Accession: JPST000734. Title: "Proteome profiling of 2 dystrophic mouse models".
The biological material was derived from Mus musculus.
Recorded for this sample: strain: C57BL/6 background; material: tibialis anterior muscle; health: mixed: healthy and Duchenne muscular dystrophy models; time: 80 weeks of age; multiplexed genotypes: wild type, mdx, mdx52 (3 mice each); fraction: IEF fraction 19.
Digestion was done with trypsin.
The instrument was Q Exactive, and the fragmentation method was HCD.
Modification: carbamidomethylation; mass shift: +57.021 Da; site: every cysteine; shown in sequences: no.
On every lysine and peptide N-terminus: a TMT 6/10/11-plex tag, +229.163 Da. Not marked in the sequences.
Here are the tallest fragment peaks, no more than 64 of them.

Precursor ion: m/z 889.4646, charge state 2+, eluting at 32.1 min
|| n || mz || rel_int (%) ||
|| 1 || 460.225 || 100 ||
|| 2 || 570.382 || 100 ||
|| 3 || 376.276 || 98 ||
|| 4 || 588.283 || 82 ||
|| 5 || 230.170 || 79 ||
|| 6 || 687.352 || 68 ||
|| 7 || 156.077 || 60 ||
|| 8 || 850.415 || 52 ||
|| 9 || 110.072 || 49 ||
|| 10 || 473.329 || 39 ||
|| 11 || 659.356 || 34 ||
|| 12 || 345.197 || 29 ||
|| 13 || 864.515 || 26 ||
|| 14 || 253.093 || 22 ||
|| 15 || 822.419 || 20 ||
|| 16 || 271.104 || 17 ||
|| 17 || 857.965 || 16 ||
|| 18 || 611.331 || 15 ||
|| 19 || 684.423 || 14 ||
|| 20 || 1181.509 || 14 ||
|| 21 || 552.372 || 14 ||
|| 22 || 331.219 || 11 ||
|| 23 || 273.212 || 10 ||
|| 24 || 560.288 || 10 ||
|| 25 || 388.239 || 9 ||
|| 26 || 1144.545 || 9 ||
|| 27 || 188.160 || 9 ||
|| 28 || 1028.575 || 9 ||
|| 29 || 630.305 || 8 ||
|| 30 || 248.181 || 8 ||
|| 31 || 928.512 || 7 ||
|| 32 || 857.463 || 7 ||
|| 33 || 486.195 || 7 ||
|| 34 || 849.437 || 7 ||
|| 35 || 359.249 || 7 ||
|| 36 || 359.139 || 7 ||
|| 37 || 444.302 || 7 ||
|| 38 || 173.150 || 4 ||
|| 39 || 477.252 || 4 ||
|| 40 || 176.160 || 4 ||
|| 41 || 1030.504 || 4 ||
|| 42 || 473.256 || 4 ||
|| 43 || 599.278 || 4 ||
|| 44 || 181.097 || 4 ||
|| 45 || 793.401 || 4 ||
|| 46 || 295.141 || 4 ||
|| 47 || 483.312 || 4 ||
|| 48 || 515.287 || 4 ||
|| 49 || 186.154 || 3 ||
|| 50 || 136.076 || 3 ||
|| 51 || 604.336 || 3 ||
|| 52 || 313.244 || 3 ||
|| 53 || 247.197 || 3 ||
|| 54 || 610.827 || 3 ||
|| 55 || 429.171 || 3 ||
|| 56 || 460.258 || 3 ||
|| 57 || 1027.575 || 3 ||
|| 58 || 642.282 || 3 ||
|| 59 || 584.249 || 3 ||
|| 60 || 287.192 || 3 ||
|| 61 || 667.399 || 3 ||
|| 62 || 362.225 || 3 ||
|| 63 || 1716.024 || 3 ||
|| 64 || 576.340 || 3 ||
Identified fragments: y1 376.276; y2 473.329; y3 570.382; y4 684.423; y6 928.512; b1 345.197; b2 460.225; b3 588.283; b4 687.352; b5 850.415; y1-17 359.249; y3-18 552.372; y4-17 667.399; y6-64 864.515; y7-64 1027.575; b7-64 1030.504; b8-64 1144.545; a3 560.288; a4 659.356; a5 822.419; parent-64(2+) 857.463; internal-PM[+15.9949]N 359.139; immonium Y 136.076; tag ion 230.170
Call: DDQVYPM[+15.9949]NPPK (near certain)
Modifications: oxidation on M7
Precursor error: +1.4 ppm
Backbone bonds with an ion: 9 of 10
Taxon: Mus musculus
Precursor neutral mass: 1776.915 Da
Order not shown by the fragments: P6-M7
Probably mixed in: TLCSGTGCDLGSADH, charge 2, m/z 890.40; its peaks: y1 156.077; y2 271.104; y4 429.171; b2 444.302; y5 486.195; y6 599.278; b3 604.336; b6 849.437; b9 1181.509